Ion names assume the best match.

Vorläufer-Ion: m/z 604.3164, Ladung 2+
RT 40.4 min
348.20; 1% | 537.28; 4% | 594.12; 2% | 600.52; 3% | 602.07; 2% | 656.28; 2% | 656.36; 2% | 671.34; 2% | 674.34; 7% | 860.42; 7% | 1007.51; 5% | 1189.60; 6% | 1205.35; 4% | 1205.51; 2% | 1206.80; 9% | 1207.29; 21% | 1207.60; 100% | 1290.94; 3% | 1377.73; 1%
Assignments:
b3 348.20
y4 537.28
b5 671.34
y5 674.34
y6 860.42
y7 1007.51
precursor 1207.60
Peptide candidates:
1. SLFWHTFNR (prob. 0.90)
Chemical formula: C58H78N16O13
Precursor error: +20.5 ppm
Bonds covered: 4 of 8
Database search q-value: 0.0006
Precursor neutral mass: 1206.618 Da
Order not fixed by the main ion series: S1-L2, T6-R9

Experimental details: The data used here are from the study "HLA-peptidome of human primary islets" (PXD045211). The sample comes from Homo sapiens. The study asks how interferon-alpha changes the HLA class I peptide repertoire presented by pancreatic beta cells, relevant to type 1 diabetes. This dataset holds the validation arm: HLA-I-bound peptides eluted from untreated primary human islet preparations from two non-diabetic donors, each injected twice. No enzymatic digestion preceded the measurement of these peptides. Measured on timsTOF SCP.